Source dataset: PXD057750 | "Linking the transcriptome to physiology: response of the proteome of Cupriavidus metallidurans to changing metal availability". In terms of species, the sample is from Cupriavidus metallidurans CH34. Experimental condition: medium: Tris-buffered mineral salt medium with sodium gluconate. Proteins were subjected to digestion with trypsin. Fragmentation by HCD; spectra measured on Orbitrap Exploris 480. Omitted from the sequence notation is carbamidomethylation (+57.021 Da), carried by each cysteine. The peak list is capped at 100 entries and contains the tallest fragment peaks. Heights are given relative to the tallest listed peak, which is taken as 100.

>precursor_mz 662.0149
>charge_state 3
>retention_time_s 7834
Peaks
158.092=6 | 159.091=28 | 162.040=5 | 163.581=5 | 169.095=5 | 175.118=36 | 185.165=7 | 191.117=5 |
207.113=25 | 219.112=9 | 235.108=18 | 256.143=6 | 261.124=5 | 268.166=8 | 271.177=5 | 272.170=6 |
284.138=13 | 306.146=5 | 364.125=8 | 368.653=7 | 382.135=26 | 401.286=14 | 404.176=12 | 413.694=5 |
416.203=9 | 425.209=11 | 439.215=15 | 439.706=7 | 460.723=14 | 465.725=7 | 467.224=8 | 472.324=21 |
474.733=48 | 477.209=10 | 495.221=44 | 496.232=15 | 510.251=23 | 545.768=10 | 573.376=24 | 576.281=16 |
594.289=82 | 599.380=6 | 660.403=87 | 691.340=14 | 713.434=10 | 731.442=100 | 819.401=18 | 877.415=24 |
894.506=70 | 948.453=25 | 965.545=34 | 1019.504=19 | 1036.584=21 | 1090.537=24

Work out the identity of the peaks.
y1+ +R (175.118) | y3+ +LL (401.286) | y4+ +A (472.324) | y5+ +T (573.376) | y6+ +S (660.403) | y7+ +A (731.442) | y8+ +Y (894.506) | y9+ +A (965.545) | y10+ +A (1036.584) | b3+ +EDH (382.135) | b4+ +I (495.221) | b5+ +V (594.289) | b6+ +P (691.340) | b7+ +W (877.415) | b7++ (439.215) | b8+ +A (948.453) | b8++ (474.733) | b9+ +A (1019.504) | b9++ (510.251) | b10+ +A (1090.537) | b10++ (545.768) | y1-NH3+ (158.092) | y2-NH3+ (271.177) | y7-H2O+ (713.434) | b3-H2O+ (364.125) | b4-H2O+ (477.209) | b5-H2O+ (576.281) | b8-H2O++ (465.725) | a4+ (467.224) | int AY-CO (207.113) | int AY (235.108) | int PW-CO (256.143) | int PW (284.138) | int AAY (306.146) | imm(W) (159.091)

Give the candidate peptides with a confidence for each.
EDHIVPWAAAYASTALLR
Chance of being right: 0.99

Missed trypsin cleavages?
Missed sites: 0.

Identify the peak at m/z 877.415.
The peak at m/z 877.415 is assigned to b7+, which represents the first 7 residues (EDHIVPW), charge 1+.